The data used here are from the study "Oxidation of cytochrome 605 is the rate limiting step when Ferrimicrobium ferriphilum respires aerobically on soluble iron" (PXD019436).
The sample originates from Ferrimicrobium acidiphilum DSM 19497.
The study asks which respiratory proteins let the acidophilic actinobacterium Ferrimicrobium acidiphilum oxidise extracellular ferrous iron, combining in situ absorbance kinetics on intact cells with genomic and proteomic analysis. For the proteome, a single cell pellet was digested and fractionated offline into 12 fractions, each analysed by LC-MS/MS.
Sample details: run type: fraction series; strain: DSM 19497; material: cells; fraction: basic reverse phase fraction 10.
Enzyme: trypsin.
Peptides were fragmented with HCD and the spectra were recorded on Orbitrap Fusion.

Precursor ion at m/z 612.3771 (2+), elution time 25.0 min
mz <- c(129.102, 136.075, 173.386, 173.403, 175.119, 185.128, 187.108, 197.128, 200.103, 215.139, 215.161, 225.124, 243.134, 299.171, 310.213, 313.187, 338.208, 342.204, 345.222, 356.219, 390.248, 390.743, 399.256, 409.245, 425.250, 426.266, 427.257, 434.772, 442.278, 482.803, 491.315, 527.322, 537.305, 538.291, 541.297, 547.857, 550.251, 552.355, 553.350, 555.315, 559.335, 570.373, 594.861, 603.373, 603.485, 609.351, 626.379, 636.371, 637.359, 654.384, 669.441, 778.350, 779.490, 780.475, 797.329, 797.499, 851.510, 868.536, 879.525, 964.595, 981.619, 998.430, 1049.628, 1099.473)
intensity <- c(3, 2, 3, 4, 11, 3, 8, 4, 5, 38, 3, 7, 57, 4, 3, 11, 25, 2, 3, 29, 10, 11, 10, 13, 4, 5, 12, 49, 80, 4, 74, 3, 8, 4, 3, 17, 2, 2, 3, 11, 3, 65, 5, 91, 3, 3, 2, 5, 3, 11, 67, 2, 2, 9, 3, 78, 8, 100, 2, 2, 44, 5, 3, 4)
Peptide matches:
1) ELLAQVKPGIR	99%
Theoretical neutral mass: 1222.7398 Da
Precursor error: -0.1 ppm
Intensity explained: 92%
Cleavages seen: 9 of 10
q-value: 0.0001
Measured neutral mass: 1222.740 Da
Annotation:
  175.119 y1
  185.128 int LA
  200.103 int AQ
  215.139 a2
  225.124 b2-H2O
  243.134 b2
  299.171 int AQV
  313.187 int LAQ
  338.208 b3-H2O
  345.222 y3
  356.219 b3
  390.743 y7-NH3 2+
  399.256 y7 2+
  409.245 b4-H2O
  425.250 y4-NH3
  427.257 b4
  434.772 y8 2+
  442.278 y4
  482.803 y9-NH3 2+
  491.315 y9 2+
  527.322 a5
  537.305 b5-H2O
  538.291 b5-NH3
  547.857 y10 2+
  553.350 y5-NH3
  555.315 b5
  570.373 y5
  603.373 prec-H2O 2+
  636.371 b6-H2O
  637.359 b6-NH3
  654.384 b6
  669.441 y6
  780.475 y7-NH3
  797.499 y7
  851.510 y8-NH3
  868.536 y8
  879.525 b8
  964.595 y9-NH3
  981.619 y9
  1049.628 b10